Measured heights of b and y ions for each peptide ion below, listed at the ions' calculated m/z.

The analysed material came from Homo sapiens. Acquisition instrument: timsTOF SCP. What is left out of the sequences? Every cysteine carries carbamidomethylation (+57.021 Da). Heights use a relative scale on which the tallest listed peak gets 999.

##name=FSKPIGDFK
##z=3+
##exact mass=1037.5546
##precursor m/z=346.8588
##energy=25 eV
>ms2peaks
m/z = 294.181 | RelativeIntensity = 799 | annotation = y2
m/z = 409.208 | RelativeIntensity = 317 | annotation = y3
m/z = 466.230 | RelativeIntensity = 289 | annotation = y4
m/z = 579.314 | RelativeIntensity = 999 | annotation = y5
m/z = 676.366 | RelativeIntensity = 413 | annotation = y6

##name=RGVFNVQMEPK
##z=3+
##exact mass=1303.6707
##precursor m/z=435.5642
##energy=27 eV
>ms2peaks
m/z = 244.166 | RelativeIntensity = 381 | annotation = y2
m/z = 313.198 | RelativeIntensity = 359 | annotation = b3
m/z = 316.657 | RelativeIntensity = 343 | annotation = y5++
m/z = 460.267 | RelativeIntensity = 69 | annotation = b4
m/z = 504.249 | RelativeIntensity = 425 | annotation = y4
m/z = 546.281 | RelativeIntensity = 236 | annotation = y9++
m/z = 574.310 | RelativeIntensity = 999 | annotation = b5
m/z = 632.307 | RelativeIntensity = 372 | annotation = y5
m/z = 673.378 | RelativeIntensity = 309 | annotation = b6
m/z = 731.376 | RelativeIntensity = 249 | annotation = y6

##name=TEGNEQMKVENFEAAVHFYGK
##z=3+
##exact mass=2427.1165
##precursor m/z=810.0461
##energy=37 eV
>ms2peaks
m/z = 402.162 | RelativeIntensity = 605 | annotation = b4
m/z = 511.259 | RelativeIntensity = 868 | annotation = y9++
m/z = 630.780 | RelativeIntensity = 868 | annotation = b11++
m/z = 651.325 | RelativeIntensity = 683 | annotation = y5
m/z = 659.263 | RelativeIntensity = 639 | annotation = b6
m/z = 704.314 | RelativeIntensity = 824 | annotation = b12++
m/z = 706.336 | RelativeIntensity = 999 | annotation = y12++
m/z = 750.393 | RelativeIntensity = 736 | annotation = y6
m/z = 790.304 | RelativeIntensity = 902 | annotation = b7
m/z = 804.354 | RelativeIntensity = 789 | annotation = b14++
m/z = 821.430 | RelativeIntensity = 587 | annotation = y7
m/z = 892.468 | RelativeIntensity = 96 | annotation = y8
m/z = 949.467 | RelativeIntensity = 727 | annotation = y16++
m/z = 1021.510 | RelativeIntensity = 526 | annotation = y9
m/z = 1031.470 | RelativeIntensity = 561 | annotation = b18++
m/z = 1099.520 | RelativeIntensity = 824 | annotation = y19++
m/z = 1168.579 | RelativeIntensity = 421 | annotation = y10

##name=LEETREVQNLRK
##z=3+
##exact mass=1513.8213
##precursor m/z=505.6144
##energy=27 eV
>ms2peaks
m/z = 243.134 | RelativeIntensity = 340 | annotation = b2
m/z = 372.177 | RelativeIntensity = 216 | annotation = b3
m/z = 379.238 | RelativeIntensity = 328 | annotation = y6++
m/z = 416.298 | RelativeIntensity = 173 | annotation = y3
m/z = 429.222 | RelativeIntensity = 26 | annotation = b7++
m/z = 521.809 | RelativeIntensity = 469 | annotation = y8++
m/z = 530.341 | RelativeIntensity = 167 | annotation = y4
m/z = 572.333 | RelativeIntensity = 348 | annotation = y9++
m/z = 636.855 | RelativeIntensity = 910 | annotation = y10++
m/z = 658.399 | RelativeIntensity = 250 | annotation = y5
m/z = 684.865 | RelativeIntensity = 320 | annotation = b11++
m/z = 701.376 | RelativeIntensity = 999 | annotation = y11++
m/z = 757.468 | RelativeIntensity = 219 | annotation = y6
m/z = 758.368 | RelativeIntensity = 124 | annotation = b6
m/z = 857.436 | RelativeIntensity = 196 | annotation = b7

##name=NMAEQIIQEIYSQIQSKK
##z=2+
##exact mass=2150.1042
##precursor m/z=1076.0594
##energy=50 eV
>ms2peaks
m/z = 362.240 | RelativeIntensity = 195 | annotation = y3
m/z = 446.170 | RelativeIntensity = 694 | annotation = b4
m/z = 490.298 | RelativeIntensity = 686 | annotation = y4
m/z = 574.229 | RelativeIntensity = 787 | annotation = b5
m/z = 603.382 | RelativeIntensity = 999 | annotation = y5
m/z = 687.313 | RelativeIntensity = 703 | annotation = b6
m/z = 818.473 | RelativeIntensity = 703 | annotation = y7